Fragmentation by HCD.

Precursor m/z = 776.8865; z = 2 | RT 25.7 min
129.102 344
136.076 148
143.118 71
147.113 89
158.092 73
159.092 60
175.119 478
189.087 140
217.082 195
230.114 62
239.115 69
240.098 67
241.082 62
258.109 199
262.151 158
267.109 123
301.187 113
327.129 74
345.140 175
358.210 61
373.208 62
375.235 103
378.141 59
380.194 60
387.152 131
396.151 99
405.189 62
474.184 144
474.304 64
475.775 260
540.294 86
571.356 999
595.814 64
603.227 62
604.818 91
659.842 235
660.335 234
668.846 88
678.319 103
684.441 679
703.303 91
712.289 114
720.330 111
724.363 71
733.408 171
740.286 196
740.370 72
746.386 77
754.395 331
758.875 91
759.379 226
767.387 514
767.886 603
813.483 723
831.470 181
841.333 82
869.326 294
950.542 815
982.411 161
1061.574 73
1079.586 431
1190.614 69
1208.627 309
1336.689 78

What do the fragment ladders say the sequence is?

From precursor m/z 776.8865 and charge 2+, the neutral mass comes to 1551.758 Da.

y series, read from the C-terminus, starting from water plus a proton (19.018):
y1 175.119: +156.101 = R
y2 262.151: +87.032 = S
y3 375.235: +113.084 = L/I
y4 474.304: +99.069 = V
y5 571.356: +97.052 = P
y6 684.441: +113.085 = L/I
y7 813.483: +129.042 = E
y8 950.542: +137.059 = H
y9 1079.586: +129.044 = E
y10 1208.627: +129.041 = E
y11 1336.689: +128.062 = Q
MH+ exceeds the last y ion by 216.08, corresponding to a gap (could be D + T, or E + S, in either order)

In the b series, reading runs from the N-terminus and begins at a proton (1.007):
b2 217.082: +216.075 = a gap (could be D + T, or E + S, in either order)
b3 345.140: +128.058 = Q
b4 474.184: +129.044 = E
b5 603.227: +129.043 = E
b6 740.286: +137.059 = H
b7 869.326: +129.040 = E
b8 982.411: +113.085 = L/I

What the steps support is (216.075 Da)QEEHELPVLSR; they leave the rest open. I and L are not distinguished.

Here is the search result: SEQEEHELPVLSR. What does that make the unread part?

Gap 216.075 -> SE (216.075)
Total: 1551.753 Da calculated, 1551.758 Da from the precursor.

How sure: confident
Peak identities: 158.092 is y1-NH3 | 175.119 is y1 | 189.087 is a2 | 217.082 is b2 | 230.114 is internal-EQ-CO | 239.115 is internal-EH-CO | 240.098 is internal-EQ-H2O | 258.109 is internal-EQ | 262.151 is y2 | 267.109 is internal-EH | 327.129 is b3-H2O | 345.140 is b3 | 358.210 is y3-NH3 | 375.235 is y3 | 378.141 is internal-EEH-H2O | 380.194 is internal-HEL | 387.152 is internal-EQE | 396.151 is internal-EEH | 474.184 is b4 | 474.304 is y4 | 475.775 is y8++ | 540.294 is y9++ | 571.356 is y5 | 595.814 is y10-H2O++ | 603.227 is b5 | 604.818 is y10++ | 659.842 is y11-H2O++ | 660.335 is y11-NH3++ | 668.846 is y11++ | 684.441 is y6 | 712.289 is a6 | 724.363 is y12-H2O++ | 740.286 is b6 | 767.886 is precursor-H2O++ | 813.483 is y7 | 841.333 is a7 | 869.326 is b7 | 950.542 is y8 | 982.411 is b8 | 1061.574 is y9-H2O | 1079.586 is y9 | 1190.614 is y10-H2O | 1208.627 is y10 | 1336.689 is y11